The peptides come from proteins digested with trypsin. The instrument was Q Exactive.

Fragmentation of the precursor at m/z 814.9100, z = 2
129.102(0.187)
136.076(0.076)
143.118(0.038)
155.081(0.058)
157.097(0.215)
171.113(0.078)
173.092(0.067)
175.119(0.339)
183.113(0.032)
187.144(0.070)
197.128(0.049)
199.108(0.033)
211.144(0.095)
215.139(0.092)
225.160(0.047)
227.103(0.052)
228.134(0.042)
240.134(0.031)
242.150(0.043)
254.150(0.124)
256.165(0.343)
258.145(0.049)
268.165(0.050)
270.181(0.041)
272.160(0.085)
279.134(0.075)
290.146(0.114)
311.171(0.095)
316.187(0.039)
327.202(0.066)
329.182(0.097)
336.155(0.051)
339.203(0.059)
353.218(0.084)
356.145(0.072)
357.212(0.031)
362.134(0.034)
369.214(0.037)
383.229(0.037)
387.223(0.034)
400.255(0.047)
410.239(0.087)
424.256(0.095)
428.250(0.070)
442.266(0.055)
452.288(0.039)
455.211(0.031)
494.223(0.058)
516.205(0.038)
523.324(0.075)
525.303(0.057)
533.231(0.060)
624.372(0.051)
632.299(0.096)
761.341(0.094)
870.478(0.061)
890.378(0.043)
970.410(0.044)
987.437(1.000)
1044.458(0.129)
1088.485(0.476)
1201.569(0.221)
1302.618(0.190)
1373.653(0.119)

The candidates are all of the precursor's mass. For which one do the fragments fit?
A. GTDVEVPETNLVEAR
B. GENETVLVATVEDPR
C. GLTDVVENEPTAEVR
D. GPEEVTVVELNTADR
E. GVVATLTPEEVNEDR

Answer: E
Matching b and y ions: 1 for A, 1 for B, 3 for C, 3 for D and 16 for E.

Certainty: 99%
What each peak is: a2 (129.10); internal-VA-CO (143.12); internal-AT-H2O (155.08); b2 (157.10); internal-VA (171.11); internal-AT (173.09); y1 (175.12); internal-TL-CO (187.14); internal-TL-H2O (197.13); internal-TP (199.11); internal-TL (215.14); internal-PE (227.10); internal-VAT-H2O (254.15); b3 (256.17); internal-VVA (270.18); internal-VAT (272.16); y2 (290.15); internal-TLT (316.19); b4 (327.20); internal-PEE (356.15); internal-ATLT (387.22); a5 (400.26); b5-H2O (410.24); b5 (428.25); internal-PEEV (455.21); y8++ (494.22); y4-NH3 (516.21); b6-H2O (523.32); y4 (533.23); b7-H2O (624.37); y5 (632.30); y6 (761.34); y7 (890.38); y8-NH3 (970.41); y8 (987.44); y9 (1088.49); y10 (1201.57); y11 (1302.62); y12 (1373.65)